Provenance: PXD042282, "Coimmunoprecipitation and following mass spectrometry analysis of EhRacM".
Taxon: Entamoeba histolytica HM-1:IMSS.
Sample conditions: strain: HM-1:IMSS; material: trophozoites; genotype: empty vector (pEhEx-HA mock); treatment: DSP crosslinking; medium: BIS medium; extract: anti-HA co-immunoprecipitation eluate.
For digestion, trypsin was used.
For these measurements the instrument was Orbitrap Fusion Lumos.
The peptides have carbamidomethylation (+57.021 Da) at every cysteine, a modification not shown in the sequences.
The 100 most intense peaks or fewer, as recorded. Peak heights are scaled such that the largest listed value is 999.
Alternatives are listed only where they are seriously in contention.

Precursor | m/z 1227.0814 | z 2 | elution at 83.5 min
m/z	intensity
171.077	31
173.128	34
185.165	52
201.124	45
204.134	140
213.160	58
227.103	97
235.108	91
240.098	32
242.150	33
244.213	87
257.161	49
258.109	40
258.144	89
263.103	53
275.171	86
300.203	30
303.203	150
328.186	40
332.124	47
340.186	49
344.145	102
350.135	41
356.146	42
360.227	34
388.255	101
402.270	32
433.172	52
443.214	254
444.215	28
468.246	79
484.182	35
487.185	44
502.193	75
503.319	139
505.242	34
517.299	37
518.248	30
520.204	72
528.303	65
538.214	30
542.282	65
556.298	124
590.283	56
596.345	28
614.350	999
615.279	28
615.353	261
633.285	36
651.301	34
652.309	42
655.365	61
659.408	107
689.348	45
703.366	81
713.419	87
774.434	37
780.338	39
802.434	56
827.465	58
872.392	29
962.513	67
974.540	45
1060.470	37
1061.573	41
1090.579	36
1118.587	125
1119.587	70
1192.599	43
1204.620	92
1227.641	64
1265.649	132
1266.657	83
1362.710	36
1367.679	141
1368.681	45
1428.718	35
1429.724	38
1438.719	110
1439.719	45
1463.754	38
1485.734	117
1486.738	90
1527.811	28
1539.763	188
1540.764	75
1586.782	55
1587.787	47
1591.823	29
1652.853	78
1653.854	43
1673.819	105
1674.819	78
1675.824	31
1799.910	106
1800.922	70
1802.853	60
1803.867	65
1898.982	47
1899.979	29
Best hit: DFSTSLESTGYFGSFNVPEIQK - 99%
Modifications: none | Molecular formula: C111H161N25O38 | Precursor mass error: +2.0 ppm | Explained intensity: 48% | Backbone bonds with an ion: 18 of 21 | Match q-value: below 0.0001 | Residues whose order the peaks leave open: D1-F2, T4-S5, Q21-K22
Peak labels:
| m/z | ion |
|---|---|
| 235.11 | a_2 |
| 257.16 | y_2-H2O |
| 258.14 | y_2-NH3 |
| 263.10 | b_2 |
| 275.17 | y_2 |
| 332.12 | b_3-H2O |
| 340.19 | internal PEI |
| 350.14 | b_3 |
| 388.26 | y_3 |
| 433.17 | b_4-H2O |
| 468.25 | internal PEIQ |
| 517.30 | y_4 |
| 520.20 | b_5-H2O |
| 538.21 | b_5 |
| 596.35 | y_5-H2O |
| 614.35 | y_5 |
| 615.35 | y_5 isotope |
| 633.29 | b_6-H2O |
| 651.30 | b_6 |
| 713.42 | y_6 |
| 780.34 | b_7 |
| 827.47 | y_7 |
| 974.54 | y_8 |
| 1061.57 | y_9 |
| 1118.59 | y_10 |
| 1119.59 | y_10 isotope |
| 1265.65 | y_11 |
| 1266.66 | y_11 isotope |
| 1428.72 | y_12 |
| 1429.72 | y_12 isotope |
| 1485.73 | y_13 |
| 1486.74 | y_13 isotope |
| 1586.78 | y_14 |
| 1587.79 | y_14 isotope |
| 1673.82 | y_15 |
| 1674.82 | y_15 isotope |
| 1675.82 | y_15 2nd isotope |
| 1802.85 | y_16 |
| 1803.87 | y_16 isotope |